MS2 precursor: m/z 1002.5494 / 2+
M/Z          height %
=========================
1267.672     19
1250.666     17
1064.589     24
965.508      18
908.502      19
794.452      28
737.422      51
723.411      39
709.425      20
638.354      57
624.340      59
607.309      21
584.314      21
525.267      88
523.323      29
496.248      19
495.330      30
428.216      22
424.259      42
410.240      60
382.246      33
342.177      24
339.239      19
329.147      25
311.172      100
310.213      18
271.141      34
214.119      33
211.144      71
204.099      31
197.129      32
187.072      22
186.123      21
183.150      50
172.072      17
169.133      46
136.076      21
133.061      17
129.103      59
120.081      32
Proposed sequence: IPVNVDVPIKGNNVANGVAN
Estimated confidence: 90%
Could also be: -
Elemental formula: C87H146N26O28
Precursor error: +2.1 ppm
Share of listed intensity explained: 65%
Bond coverage: 8 of 19
Precursor neutral mass: 2003.084 Da
Order taken from the database: I1-P2, P8-V18
Interpreted peaks:
y1: 133.061
a2: 183.150
y2-NH3: 187.072
y2: 204.099
b2: 211.144
int NGV: 271.141
b3: 310.213
int PVN: 311.172
int NVD: 329.147
int PIK: 339.239
y4-H2O: 342.177
int PVNV: 410.240
b4: 424.259
int VNVD: 428.216
a5: 495.330
b5: 523.323
int PVNVD: 525.267
int PVNVDV: 624.340
b6: 638.354
a7: 709.425
b7: 737.422
y13-NH3: 1250.666
y13: 1267.672

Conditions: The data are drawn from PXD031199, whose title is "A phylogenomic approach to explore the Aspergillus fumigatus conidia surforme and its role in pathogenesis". Sample conditions: material: conidial surface peptides (trypsin shaving); medium: potato dextrose agar. For digestion, trypsin was used. Instrument of acquisition: Q Exactive HF.